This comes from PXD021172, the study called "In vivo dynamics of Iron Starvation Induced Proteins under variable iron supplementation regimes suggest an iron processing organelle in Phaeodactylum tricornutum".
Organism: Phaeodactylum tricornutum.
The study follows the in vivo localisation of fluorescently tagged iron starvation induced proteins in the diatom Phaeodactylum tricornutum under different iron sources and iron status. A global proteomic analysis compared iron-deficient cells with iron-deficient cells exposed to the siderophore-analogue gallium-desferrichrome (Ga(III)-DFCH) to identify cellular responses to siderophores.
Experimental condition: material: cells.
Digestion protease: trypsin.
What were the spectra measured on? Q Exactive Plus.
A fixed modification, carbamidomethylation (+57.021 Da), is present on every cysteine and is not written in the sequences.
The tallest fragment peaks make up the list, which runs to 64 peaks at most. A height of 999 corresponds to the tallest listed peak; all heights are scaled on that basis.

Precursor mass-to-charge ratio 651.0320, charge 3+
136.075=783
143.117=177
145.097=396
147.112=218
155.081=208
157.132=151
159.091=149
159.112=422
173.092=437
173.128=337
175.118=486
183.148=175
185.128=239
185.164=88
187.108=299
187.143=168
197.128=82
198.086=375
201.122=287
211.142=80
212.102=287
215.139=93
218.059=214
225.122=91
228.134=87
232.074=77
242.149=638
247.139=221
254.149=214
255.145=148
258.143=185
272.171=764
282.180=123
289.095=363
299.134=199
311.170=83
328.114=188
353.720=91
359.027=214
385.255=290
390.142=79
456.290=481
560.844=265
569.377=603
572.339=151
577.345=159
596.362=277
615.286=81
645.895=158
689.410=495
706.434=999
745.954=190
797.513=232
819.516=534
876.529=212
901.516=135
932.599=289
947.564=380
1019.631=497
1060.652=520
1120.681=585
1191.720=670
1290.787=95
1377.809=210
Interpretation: ATGCALSVATSLLHLAIPR
ID confidence: secure, 99%
Other possibilities: none
Mass error: +1.1 ppm
Explained intensity: 68%
Cleavages seen: 16 of 18
Protein match: Protein transport protein SEC23 (PTTT1_LOCUS1677, A0A8J9RYP7)
Residues whose order the peaks leave open: A1-T2, G3-C4
Fragment ions:
y6: 706.434
y2: 272.171
y11: 1191.720
y5: 569.377
y10: 1120.681
y7: 819.516
y9: 1019.631
y13^2: 689.410
y1: 175.118
y4: 456.290
b2: 173.092
int(SV-CO): 159.112
a2: 145.097
int(GCA): 289.095
int(LS-CO): 173.128
int(SV): 187.108
y3: 385.255
y8: 932.599
int(LS): 201.122
b3-H2O: 212.102
y11^2: 596.362
y10^2: 560.844
int(AL): 185.128
int(GC): 218.059
y13: 1377.809
b2-H2O: 155.081
y14^2: 745.954
int(SVA): 258.143
int(IP-CO): 183.148
y12^2: 645.895
int(AL-CO): 157.132
y2-NH3: 255.145
int(AIP): 282.180
y12: 1290.787
y6^2: 353.720
int(IP): 211.142
b4: 390.142
int(CA): 232.074